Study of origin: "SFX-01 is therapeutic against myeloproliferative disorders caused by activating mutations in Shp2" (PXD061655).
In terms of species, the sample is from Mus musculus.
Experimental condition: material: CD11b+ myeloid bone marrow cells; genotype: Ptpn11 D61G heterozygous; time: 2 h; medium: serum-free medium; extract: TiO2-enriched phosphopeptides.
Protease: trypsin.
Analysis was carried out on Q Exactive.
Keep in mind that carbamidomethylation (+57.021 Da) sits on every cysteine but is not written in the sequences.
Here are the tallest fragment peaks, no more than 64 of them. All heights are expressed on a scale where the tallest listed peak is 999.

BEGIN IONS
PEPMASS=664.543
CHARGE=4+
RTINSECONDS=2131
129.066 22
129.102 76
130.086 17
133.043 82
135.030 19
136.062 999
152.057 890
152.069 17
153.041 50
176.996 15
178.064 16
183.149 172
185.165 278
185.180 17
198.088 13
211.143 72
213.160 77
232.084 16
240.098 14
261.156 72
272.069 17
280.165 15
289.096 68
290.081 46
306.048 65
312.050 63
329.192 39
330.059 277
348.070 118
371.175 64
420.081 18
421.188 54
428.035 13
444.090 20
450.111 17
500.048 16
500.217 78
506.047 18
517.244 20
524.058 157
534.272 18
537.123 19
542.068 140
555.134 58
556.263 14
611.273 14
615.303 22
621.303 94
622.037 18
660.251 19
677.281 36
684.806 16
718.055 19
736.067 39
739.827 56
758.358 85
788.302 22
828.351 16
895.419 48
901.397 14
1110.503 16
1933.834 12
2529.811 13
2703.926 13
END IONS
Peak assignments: y3 +GGK (261.156), y4 +C (421.188), y5 +L (534.272), y6 +S (621.303), y7 +H (758.358), y8 +H (895.419), y10 +SQ (1110.503), y14^2 (828.351), b2 +VL (213.160), y1-H2O (129.102), y1-NH3 (130.086), y5-NH3 (517.244), y7-NH3^2 (371.175), y11-NH3^2 (611.273), y13-NH3^2 (739.827), a2 (185.165), imm. C(cam) (133.043)
Sequence: VLPLCECQCQEQSQHHSLCGGK
Posterior probability: 0.90
Modifications: only the fixed ones; Elemental formula: C106H171N35O37S4; Calculated mass: 2654.1458 Da; Intensity explained: 22%; Bonds covered: 9 of 21; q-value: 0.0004; Species: Mus musculus; Precursor neutral mass: 2654.143 Da; Order not fixed by the main ion series: V1-L2, P3-Q8, C9-Q12, S13-Q14, G20-K22